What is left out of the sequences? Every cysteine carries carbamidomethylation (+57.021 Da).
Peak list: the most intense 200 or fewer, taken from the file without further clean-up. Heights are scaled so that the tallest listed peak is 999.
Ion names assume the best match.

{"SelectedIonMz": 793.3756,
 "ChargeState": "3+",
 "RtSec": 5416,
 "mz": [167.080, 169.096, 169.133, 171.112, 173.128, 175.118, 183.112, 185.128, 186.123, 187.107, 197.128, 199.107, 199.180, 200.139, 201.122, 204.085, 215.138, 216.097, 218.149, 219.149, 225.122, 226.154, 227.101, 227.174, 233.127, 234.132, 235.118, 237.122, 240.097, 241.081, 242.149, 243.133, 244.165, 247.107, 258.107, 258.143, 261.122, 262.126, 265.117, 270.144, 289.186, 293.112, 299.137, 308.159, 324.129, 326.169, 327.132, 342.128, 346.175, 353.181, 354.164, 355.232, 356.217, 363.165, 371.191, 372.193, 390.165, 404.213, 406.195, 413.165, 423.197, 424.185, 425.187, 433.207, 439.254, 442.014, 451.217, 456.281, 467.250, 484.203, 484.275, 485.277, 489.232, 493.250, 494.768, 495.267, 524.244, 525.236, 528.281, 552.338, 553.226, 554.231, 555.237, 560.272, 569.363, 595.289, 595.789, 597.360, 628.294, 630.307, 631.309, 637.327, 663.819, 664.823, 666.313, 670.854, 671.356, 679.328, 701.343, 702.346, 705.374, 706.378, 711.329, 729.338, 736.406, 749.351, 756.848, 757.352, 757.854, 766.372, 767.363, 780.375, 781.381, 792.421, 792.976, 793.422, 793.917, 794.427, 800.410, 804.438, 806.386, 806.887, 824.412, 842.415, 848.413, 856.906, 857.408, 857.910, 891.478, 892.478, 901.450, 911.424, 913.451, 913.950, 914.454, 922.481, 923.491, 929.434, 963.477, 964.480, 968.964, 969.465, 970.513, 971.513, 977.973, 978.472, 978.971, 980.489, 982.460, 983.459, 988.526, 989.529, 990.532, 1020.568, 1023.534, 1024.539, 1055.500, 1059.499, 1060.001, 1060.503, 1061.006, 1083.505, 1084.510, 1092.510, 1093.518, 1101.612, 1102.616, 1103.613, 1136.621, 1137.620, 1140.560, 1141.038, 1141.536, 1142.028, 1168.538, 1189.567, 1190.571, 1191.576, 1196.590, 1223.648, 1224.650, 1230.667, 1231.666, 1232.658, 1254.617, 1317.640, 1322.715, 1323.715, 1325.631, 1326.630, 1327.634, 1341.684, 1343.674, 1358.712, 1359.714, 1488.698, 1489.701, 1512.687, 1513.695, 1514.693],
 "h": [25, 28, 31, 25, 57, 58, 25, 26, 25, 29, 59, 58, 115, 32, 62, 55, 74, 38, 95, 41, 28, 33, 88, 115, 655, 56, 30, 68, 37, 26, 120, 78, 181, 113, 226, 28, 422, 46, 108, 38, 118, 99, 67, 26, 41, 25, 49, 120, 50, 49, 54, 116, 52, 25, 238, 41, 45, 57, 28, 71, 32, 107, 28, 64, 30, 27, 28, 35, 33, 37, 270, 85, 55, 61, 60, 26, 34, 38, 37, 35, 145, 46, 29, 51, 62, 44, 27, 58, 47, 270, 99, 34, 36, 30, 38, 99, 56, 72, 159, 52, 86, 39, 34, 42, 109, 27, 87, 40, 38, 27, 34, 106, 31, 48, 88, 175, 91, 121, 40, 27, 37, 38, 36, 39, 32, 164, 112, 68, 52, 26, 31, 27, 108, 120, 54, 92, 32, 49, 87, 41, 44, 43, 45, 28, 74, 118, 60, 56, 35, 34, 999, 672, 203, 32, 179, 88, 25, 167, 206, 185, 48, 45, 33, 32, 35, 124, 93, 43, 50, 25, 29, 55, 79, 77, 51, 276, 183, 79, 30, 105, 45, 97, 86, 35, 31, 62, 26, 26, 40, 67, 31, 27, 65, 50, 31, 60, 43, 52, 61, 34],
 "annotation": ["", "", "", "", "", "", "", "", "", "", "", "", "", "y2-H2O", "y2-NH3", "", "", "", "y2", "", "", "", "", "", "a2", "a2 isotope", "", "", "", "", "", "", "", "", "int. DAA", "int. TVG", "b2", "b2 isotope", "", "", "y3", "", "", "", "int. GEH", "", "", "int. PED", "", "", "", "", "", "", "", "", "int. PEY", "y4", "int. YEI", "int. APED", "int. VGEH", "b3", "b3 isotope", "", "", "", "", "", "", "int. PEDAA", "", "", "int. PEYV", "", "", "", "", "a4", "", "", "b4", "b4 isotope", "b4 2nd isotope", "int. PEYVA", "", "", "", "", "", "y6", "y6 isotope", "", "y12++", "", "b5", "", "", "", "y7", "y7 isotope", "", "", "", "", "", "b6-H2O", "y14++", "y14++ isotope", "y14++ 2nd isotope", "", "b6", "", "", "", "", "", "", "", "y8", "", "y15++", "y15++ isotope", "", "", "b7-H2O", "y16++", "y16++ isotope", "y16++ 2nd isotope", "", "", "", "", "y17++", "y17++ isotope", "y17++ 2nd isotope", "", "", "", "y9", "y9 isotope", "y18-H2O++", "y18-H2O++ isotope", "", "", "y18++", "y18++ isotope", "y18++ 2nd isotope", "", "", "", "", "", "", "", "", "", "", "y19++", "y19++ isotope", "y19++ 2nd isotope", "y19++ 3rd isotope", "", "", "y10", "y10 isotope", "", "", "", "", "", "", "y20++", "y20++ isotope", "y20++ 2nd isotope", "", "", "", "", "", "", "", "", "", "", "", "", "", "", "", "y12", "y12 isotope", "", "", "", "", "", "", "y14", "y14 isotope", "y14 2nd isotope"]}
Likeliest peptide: PYYEITVGEHPEYVAPEDAAK, probability 99%
Calculated mass: 2377.1114 Da
Precursor mass error: -2.7 ppm
Backbone bonds with an ion: 16 of 20
Observed mass: 2377.105 Da
Order not shown by the fragments: G8-E9, H10-P11, P16-E17, A20-K21

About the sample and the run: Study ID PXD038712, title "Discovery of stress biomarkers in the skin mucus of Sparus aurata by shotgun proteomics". Sample organism: Sparus aurata. Recorded for this sample: material: skin mucus; treatment: hypoxia. Digestion: trypsin. These spectra were measured on Q Exactive.